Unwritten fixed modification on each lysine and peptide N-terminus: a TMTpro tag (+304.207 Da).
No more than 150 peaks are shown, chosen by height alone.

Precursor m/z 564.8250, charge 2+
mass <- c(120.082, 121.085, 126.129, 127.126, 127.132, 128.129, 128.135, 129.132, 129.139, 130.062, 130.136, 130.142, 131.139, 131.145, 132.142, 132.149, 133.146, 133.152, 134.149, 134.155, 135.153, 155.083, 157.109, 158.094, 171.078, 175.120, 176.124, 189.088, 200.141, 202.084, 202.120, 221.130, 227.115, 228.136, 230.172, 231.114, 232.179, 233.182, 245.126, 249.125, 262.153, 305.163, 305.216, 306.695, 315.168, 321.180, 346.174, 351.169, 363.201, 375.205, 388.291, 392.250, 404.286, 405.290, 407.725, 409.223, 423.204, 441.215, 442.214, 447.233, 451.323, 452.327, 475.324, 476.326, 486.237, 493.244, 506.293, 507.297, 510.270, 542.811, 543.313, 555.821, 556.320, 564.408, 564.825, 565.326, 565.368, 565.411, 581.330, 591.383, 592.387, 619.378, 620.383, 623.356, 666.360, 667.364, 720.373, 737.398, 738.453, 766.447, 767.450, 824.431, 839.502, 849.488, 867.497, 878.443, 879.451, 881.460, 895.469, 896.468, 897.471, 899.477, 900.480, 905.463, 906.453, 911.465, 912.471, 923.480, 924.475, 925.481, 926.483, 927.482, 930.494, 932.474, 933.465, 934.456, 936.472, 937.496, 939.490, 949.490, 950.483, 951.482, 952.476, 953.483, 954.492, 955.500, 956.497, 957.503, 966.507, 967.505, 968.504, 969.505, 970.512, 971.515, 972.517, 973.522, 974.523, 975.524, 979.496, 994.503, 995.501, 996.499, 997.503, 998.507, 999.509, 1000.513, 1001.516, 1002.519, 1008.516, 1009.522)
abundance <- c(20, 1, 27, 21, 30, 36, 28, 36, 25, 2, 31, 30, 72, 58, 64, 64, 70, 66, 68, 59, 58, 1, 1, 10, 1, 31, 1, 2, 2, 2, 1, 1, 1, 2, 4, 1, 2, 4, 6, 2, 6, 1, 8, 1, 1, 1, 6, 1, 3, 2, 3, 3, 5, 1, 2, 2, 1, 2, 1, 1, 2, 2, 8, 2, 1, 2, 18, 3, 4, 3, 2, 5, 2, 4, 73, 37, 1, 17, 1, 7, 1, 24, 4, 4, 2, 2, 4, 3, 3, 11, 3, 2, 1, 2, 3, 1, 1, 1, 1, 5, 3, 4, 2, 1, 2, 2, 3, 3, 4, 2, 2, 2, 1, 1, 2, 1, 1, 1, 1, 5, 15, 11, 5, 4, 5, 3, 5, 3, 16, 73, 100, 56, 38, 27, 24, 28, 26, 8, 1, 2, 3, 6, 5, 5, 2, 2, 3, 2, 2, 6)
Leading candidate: SNIFTSR (confidence 80%); alternatively SNLFTSR (confidence 20%)
Peak assignments under the best match:
564.825 prec(2+)
131.139 tag reporter
133.146 tag reporter
134.149 tag reporter
133.152 tag reporter
132.142 tag reporter
132.149 tag reporter
134.155 tag reporter
131.145 tag reporter
135.153 tag reporter
565.326 prec(2+) iso1
128.129 tag reporter
129.132 tag reporter
130.136 tag reporter
175.120 y1
130.142 tag reporter
127.132 tag reporter
128.135 tag reporter
126.129 tag reporter
129.139 tag reporter
619.378 b3
127.126 tag reporter
120.082 immonium F
506.293 b2
766.447 b4
158.094 y1-NH3
305.216 cleaved tag
591.383 a3
262.153 y2
346.174 y3-NH3
245.126 y2-NH3
555.821 prec-H2O(2+)
720.373 y6-NH3
510.270 y4
623.356 y5
620.383 b3 iso1
363.201 y3
738.453 a4
392.250 b1
737.398 y6
767.450 b4 iso1
507.297 b2 iso1
867.497 b5
375.205 int. NIF
849.488 b5-H2O
493.244 y4-NH3
556.320 prec-H2O(2+) iso1
157.109 y1-H2O
839.502 a5
592.387 a3 iso1
937.496 b6-NH3
121.085 immonium F iso1
176.124 y1 iso1

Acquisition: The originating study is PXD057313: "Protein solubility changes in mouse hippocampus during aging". The analysed material came from Mus musculus. Digest: trypsin. Fragmentation was carried out by HCD, with Orbitrap Exploris 480 as the instrument.